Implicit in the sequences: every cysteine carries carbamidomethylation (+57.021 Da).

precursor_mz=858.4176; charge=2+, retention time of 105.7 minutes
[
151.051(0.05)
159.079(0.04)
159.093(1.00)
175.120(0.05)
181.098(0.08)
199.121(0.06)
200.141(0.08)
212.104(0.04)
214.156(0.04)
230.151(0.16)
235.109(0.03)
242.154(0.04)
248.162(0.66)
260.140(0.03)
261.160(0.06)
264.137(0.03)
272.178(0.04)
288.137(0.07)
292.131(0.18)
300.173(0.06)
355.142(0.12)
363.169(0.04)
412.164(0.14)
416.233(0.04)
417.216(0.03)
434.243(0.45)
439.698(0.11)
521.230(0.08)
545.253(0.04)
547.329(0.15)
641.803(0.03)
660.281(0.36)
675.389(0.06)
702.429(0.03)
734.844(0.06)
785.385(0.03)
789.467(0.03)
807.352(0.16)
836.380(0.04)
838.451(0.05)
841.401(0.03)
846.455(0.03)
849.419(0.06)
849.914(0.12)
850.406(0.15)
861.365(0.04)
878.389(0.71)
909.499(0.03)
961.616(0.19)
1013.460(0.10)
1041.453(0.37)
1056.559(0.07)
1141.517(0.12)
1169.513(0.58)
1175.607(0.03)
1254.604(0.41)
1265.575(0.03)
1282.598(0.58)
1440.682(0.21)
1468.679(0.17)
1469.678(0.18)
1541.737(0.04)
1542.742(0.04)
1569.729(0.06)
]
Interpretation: [Acetyl]-RNTMDFAYQLWTK [45%]
Precursor neutral mass: 1714.821 Da
Identified fragments:
159.093,immonium W
199.121,b1
230.151,y2-18
235.109,AY internal
248.162,y2
260.140,WT-28 internal
264.137,YQ-28 internal
272.178,LW-28 internal
288.137,WT internal
292.131,YQ internal
300.173,LW internal
363.169,AYQ internal
416.233,y3-18
417.216,y3-17
434.243,y3
439.698,b7^2
521.230,b8^2
545.253,b4
547.329,y4
641.803,b10^2
660.281,b5
675.389,y5
734.844,b11^2
807.352,b6
838.451,y6
849.419,p-18^2
849.914,p-17^2
861.365,b7-17
878.389,b7
1013.460,a8
1041.453,b8
1056.559,y8
1141.517,a9
1169.513,b9
1254.604,a10
1265.575,b10-17
1282.598,b10
1440.682,a11
1468.679,b11
1469.678,b11 M+1
1541.737,a12
1542.742,a12 M+1
1569.729,b12

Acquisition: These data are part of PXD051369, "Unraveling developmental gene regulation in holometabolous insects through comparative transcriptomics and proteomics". Sample organism: Bombyx mori. Peptides were generated by digestion with trypsin. The instrument in this experiment was Orbitrap Exploris 480; ions were fragmented by HCD.